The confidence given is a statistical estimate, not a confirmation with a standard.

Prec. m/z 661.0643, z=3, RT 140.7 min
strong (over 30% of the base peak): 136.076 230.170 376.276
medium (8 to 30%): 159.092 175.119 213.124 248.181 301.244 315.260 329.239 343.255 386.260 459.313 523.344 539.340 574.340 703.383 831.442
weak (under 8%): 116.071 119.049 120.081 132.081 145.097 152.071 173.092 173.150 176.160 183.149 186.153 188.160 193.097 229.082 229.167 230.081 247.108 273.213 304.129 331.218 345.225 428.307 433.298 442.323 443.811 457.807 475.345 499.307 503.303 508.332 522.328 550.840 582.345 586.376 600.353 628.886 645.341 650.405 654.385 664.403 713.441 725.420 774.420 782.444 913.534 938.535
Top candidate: (tmt)-VVK(tmt)EEGVGAMFK(tmt)
Confidence: 99%
Mods: a TMT 6/10/11-plex tag on the N-terminus, a TMT 6/10/11-plex tag on K3 and a TMT 6/10/11-plex tag on K12
Chemical formula: C82[13C]12H156N17[15N]3O23S
Error: +1.2 ppm
Intensity explained: 41%
Backbone bonds with an ion: 10 of 11
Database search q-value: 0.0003
Measured neutral mass: 1980.171 Da
Residues whose order the peaks leave open: K3-E4
Identified fragments: Imm-F 120.08, whole tag 230.17, a1 301.24, b1 329.24, y1 376.28, b2 428.31, b4(2+) 457.81, b5(2+) 522.33, y2 523.34, b6(2+) 550.84, int(VK(tmt)E) 586.38, b8(2+) 628.89, y3 654.39, b9(2+) 664.40, y4 725.42, y5 782.44, y7 938.54

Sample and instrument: Sample origin: Emiliania huxleyi. Protein digestion was performed with trypsin. Fragmentation: HCD; instrument: Q Exactive HF.